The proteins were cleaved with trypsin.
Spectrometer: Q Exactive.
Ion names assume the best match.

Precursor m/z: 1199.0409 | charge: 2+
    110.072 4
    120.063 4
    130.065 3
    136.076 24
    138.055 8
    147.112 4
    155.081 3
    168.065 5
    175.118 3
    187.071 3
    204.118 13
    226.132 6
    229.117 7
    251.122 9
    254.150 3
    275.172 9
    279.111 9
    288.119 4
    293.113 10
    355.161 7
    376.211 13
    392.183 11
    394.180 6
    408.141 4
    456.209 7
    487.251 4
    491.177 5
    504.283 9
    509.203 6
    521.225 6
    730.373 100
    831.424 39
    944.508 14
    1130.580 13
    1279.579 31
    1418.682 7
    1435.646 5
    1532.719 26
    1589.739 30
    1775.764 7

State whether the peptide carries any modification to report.
Yes, namely methylthio (MMTS) blocking on C12.

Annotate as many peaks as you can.
147.112 is y1+, 275.172 is y3+, 504.283 is y5+, 730.373 is y7+, 831.424 is y8+, 944.508 is y9+, 1130.580 is y10+, 1279.579 is y11+, 1435.646 is y13+, 1532.719 is y14+, 1589.739 is y15+, 229.117 is b2+, 392.183 is b3+, 521.225 is b4+, 487.251 is y5-NH3+, 155.081 is int. GP, 187.071 is int. GE, 254.150 is int. PGV, 288.119 is int. ETG, 293.113 is int. YE, 355.161 is int. PEQ, 408.141 is int. DYE, 456.209 is int. TPEQ, 136.076 is immonium Y

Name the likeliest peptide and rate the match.
IDYETGEGPGVC[Methylthio]WLTPEQTAGK
Estimated probability: 0.99

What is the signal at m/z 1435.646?
The ion observed at m/z 1435.646 is y13+. It represents the last 13 residues (GVCWLTPEQTAGK), charge 1+.

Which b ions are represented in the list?
b2, b3 and b4.

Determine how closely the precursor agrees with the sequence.
We calculate m/z 1199.0405, so the error is +0.3 ppm.